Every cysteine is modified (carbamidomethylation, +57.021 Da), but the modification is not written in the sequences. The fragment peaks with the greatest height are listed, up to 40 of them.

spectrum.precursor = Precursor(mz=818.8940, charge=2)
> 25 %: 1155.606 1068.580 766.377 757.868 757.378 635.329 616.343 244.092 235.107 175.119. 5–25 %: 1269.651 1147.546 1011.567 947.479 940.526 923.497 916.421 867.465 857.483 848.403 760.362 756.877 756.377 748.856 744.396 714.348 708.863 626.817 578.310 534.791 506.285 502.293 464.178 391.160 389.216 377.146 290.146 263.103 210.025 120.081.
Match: DQFVAEVSASEGQAAK (prob. 90%)
PTMs: none | Molecular formula: C69H109N19O27 | Precursor mass error: -0.4 ppm | Matched intensity: 11% | Bond coverage: 5 of 15 | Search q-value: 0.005 | Source protein: NAD-dependent aldehyde dehydrogenase (RAM_04490, A0A9R0U6D4) | Position in protein: 87-102 | Taxon: Amycolatopsis mediterranei | Order taken from the database: D1-Q2, A5-E6, S8-K16
Peak assignments: {"848.403": "y9", "947.479": "y10", "1147.546": "y12", "244.092": "b2", "391.160": "b3", "120.081": "imm F"}

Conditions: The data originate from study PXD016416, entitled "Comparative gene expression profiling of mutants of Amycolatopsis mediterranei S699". Material from Amycolatopsis mediterranei S699 was analysed. Experimental condition: material: cells. Protein digestion was performed with trypsin. Instrument | Q Exactive.